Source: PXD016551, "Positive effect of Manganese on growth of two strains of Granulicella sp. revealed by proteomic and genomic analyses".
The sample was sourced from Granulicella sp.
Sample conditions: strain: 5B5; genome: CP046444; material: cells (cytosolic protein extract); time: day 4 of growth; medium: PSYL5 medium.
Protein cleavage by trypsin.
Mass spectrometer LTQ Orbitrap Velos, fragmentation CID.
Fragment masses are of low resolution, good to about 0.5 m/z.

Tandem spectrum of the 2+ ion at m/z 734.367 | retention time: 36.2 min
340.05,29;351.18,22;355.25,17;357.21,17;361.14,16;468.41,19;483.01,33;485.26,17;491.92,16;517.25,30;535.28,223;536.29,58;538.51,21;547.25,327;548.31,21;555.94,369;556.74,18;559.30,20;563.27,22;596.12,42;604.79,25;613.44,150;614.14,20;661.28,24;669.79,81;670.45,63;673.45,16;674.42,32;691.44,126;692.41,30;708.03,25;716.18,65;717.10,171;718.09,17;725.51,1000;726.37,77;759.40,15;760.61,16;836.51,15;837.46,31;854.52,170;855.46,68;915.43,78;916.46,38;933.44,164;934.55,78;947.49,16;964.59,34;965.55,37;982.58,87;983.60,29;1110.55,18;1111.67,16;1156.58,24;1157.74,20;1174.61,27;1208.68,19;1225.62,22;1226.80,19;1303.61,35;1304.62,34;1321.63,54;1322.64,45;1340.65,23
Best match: ELDQQYRPSGFK
Chance of being right: 0.99
Alternatives: n/a
Mods: none | Elemental formula: C65H98N18O21 | Matched intensity: 71% | Cleavages seen: 10 of 11 | Neutral mass: 1466.719 Da | Order not shown by the fragments: P8-S9
Ions assigned: 351.18 y_3+, 535.28 y_5+, 691.44 y_6+, 854.52 y_7+, 982.58 y_8+, 555.94 y_9++, 1225.62 y_10+, 613.44 y_10++, 669.79 y_11++, 933.44 b_7+, 1174.61 b_10+, 1321.63 b_11+, 517.25 y_5-H2O+, 673.45 y_6-H2O+, 674.42 y_6-NH3+, 836.51 y_7-H2O+, 837.46 y_7-NH3+, 964.59 y_8-H2O+, 965.55 y_8-NH3+, 759.40 b_6-H2O+, 915.43 b_7-H2O+, 1156.58 b_10-H2O+, 1303.61 b_11-H2O+, 725.51 precursor-H2O++, 536.29 y_5+ 13C, 692.41 y_6+ 13C, 855.46 y_7+ 13C, 934.55 b_7+ 13C, 983.60 y_8+ 13C, 1157.74 b_10-H2O+ 13C, 1226.80 y_10+ 13C, 1322.64 b_11+ 13C